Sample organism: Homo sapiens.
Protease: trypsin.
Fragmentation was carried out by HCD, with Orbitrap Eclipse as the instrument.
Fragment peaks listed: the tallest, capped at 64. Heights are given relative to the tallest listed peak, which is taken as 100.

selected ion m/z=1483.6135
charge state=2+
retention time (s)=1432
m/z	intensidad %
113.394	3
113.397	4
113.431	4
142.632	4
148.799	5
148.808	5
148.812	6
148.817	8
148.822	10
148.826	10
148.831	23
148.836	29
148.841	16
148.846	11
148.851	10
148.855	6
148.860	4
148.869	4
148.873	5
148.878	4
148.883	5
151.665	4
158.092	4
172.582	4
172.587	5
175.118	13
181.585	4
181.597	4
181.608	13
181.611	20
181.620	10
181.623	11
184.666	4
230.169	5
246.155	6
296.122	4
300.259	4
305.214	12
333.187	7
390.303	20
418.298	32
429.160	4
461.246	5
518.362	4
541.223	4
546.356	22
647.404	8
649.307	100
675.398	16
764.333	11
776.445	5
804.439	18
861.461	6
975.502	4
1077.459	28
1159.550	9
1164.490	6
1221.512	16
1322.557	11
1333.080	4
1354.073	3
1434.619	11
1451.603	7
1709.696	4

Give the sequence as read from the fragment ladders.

Since the precursor at m/z 1483.6135 has charge 2+, its neutral mass is 2965.212 Da.

Start at 19.018 (water plus a proton) and follow the y series from the C-terminus:
y1 175.118: +156.100 = R
y2 246.155: +71.037 = A
y3 333.187: +87.032 = S
y4 461.246: +128.059 = Q
y6 649.307: +188.061 = a gap that fits G + M, or S + T (order open)
y7 764.333: +115.026 = D
y 1077.459: +313.126 = an open gap
y 1164.490: +87.031 = S
y 1221.512: +57.022 = G
y 1322.557: +101.045 = T
y 1451.603: +129.046 = E
y 1709.696: +258.093 = perhaps E + E
Final y -> MH+: 1256.52 = an open gap

b series, N-terminal end first, starting from the mass of a proton (1.007):
b1 418.298: +417.291 = L/I with the terminal +304.21
b2 546.356: +128.058 = Q
b3 675.398: +129.042 = E
b4 804.439: +129.041 = E
b5 861.461: +57.022 = G
b 975.502: +114.041 = perhaps N, or G + G

b 975.502 plus y 1709.696 differs from the neutral mass plus two protons by 282.03 = an open gap

Putting the steps together: (+304.21)-LQEEG[gap 114.041][gap 282.03][gap 258.093]ETGS[gap 313.126]D[gap 188.061]QSAR. This is not a full sequence. I and L are not distinguished.

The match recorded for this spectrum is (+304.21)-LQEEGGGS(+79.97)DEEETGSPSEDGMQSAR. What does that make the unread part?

114.041 = GG (calculated 114.043)
282.03 = S(+79.97)D (calculated 282.025)
258.093 = EE (calculated 258.085)
313.126 = PSE (calculated 313.127)
188.061 = GM (calculated 188.062)
Whole peptide: calculated 2965.209 Da, measured 2965.212.

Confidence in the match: confident
What each peak is: y1-NH3 (158.092), y1 (175.118), y2 (246.155), cleaved tag (305.214), y3 (333.187), a1 (390.303), b1 (418.298), internal PSED (429.160), y4 (461.246), a2 (518.362), b2 (546.356), a3 (647.404), y6 (649.307), b3 (675.398), y7 (764.333), a4 (776.445), b4 (804.439), b5 (861.461), b7 (975.502), y10 (1077.459), b9-H3PO4 (1159.550), y11 (1164.490), y12 (1221.512), y13 (1322.557), precursor-H3PO4(2+) (1434.619), y14 (1451.603), y16 (1709.696)